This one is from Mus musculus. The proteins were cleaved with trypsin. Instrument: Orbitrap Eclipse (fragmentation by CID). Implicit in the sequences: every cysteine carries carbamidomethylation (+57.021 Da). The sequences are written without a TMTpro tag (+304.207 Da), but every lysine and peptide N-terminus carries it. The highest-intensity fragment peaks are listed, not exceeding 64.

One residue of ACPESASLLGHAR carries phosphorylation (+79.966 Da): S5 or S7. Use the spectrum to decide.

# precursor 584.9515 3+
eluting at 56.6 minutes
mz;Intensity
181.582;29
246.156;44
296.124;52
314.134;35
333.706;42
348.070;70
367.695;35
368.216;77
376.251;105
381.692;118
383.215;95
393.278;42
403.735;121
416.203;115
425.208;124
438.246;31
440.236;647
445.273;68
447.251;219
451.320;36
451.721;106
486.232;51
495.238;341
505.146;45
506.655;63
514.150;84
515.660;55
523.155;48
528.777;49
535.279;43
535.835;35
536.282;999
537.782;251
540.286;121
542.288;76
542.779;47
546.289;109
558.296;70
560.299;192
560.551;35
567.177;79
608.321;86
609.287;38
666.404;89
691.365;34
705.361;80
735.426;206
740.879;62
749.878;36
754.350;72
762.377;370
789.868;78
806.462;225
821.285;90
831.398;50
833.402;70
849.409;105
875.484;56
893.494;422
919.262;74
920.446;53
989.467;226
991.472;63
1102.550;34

The site is S7: ACPESAS(+79.97)LLGHAR. Compatible with y7+ at 833.402, b5+ at 849.409 and b6+ at 920.446: S7. Not compatible: S5.

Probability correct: 99%
Fragment annotation:
m/z 246.156: y2+
m/z 383.215: y3+
m/z 440.236: y4+
m/z 666.404: y6+
m/z 333.706: y6++
m/z 833.402: y7+
m/z 991.472: y9+
m/z 609.287: y11++
m/z 376.251: b1+
m/z 536.282: b2+
m/z 762.377: b4+
m/z 849.409: b5+
m/z 920.446: b6+
m/z 754.350: b11++
m/z 789.868: b12++
m/z 735.426: y7-H3PO4+
m/z 368.216: y7-H3PO4++
m/z 806.462: y8-H3PO4+
m/z 403.735: y8-H3PO4++
m/z 893.494: y9-H3PO4+
m/z 447.251: y9-H3PO4++
m/z 560.299: y11-H3PO4++
m/z 831.398: b5-H2O+
m/z 989.467: b7-H3PO4+
m/z 1102.550: b8-H3PO4+
m/z 705.361: b11-H3PO4++
m/z 740.879: b12-H3PO4++
m/z 296.124: internal-PES-H2O
m/z 314.134: internal-PES